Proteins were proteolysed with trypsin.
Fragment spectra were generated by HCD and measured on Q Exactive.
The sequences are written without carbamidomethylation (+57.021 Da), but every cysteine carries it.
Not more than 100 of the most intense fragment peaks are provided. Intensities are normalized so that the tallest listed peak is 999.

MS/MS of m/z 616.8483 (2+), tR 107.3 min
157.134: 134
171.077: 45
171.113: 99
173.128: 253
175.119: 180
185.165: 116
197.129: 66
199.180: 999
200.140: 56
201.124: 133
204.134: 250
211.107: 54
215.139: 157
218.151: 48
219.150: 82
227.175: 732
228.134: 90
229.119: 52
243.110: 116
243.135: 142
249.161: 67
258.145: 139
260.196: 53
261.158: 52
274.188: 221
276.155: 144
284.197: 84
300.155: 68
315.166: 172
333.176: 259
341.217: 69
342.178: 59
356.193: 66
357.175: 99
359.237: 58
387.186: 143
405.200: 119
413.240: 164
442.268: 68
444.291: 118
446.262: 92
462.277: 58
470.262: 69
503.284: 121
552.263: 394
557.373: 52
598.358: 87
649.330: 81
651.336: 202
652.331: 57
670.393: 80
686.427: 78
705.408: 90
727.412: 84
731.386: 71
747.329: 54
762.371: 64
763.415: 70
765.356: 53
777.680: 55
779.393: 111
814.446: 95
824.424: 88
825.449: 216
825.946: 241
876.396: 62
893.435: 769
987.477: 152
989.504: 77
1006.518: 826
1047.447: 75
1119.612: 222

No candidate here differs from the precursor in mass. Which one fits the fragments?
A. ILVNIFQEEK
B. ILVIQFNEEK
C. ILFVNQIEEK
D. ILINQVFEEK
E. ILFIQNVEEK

Option D.

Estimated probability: 0.99
Peak identities: {"199.180": "a2", "200.140": "int(IN-CO)", "227.175": "b2", "228.134": "int(IN)", "243.110": "int(NQ)", "258.145": "y2-H2O", "276.155": "y2", "341.217": "int(LIN)", "342.178": "int(NQV)", "356.193": "int(INQ)", "387.186": "y3-H2O", "405.200": "y3", "552.263": "y4", "651.336": "y5", "762.371": "y6-NH3", "779.393": "y6", "893.435": "y7", "989.504": "y8-NH3", "1006.518": "y8", "1119.612": "y9"}